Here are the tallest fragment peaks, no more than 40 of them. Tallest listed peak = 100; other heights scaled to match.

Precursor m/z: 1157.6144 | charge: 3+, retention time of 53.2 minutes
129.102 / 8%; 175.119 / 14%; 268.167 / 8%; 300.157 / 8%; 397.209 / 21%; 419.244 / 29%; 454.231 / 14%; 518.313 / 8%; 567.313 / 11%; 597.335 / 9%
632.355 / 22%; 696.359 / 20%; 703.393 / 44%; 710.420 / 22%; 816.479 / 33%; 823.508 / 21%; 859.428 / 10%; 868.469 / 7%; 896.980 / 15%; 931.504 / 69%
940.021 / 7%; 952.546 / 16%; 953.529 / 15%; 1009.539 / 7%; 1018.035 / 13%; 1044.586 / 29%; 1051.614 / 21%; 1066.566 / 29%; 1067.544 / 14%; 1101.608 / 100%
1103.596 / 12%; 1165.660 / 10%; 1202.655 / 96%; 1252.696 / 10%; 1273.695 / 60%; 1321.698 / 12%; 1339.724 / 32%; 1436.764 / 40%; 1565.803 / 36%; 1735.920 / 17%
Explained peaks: 175.119 is y1 +R | 419.244 is y3 +MI | 518.313 is y4 +V | 632.355 is y5 +N | 703.393 is y6 +A | 816.479 is y7 +I | 931.504 is y8 +D | 1044.586 is y9 +L | 1101.608 is y10 +G | 1202.655 is y11 +T | 1273.695 is y12 +A | 1565.803 is y14 +EY | 1066.566 is y20^2 | 597.335 is b6 | 710.420 is b7 +L | 823.508 is b8 +L | 952.546 is b9 +E | 1051.614 is b10 +V | 1165.660 is b11 +N | 1252.696 is b12 +S | 1339.724 is b13 +S | 1436.764 is b14 +P | 1735.920 is b17 +GLE | 868.469 is b17^2 | 896.980 is b18^2 +G | 953.529 is b19^2 +I | 1018.035 is b20^2 +E | 268.167 is GPL internal | 300.157 is GLE internal | 397.209 is PGLE internal | 454.231 is PGLEG internal | 567.313 is PGLEGI internal
Best candidate: SNKGPLLLEVNSSPGLEGIEYATGLDIANVMIR
Probability: 99%
Other possibilities: none
PTMs: none | Matched intensity: 91% | Organism: Cellulophaga lytica | Order not shown by the fragments: S1-L6, G15-E17, M31-I32

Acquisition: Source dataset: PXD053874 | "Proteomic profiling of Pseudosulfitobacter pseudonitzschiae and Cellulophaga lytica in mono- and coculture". Species listed for the study: Cellulophaga lytica and Pseudosulfitobacter pseudonitzschiae. The sample: material: cells from agar colonies; medium: RMAR agar (1.2% agar). Digest: trypsin. Tandem mass spectra were obtained on Orbitrap Exploris 480 by means of HCD fragmentation.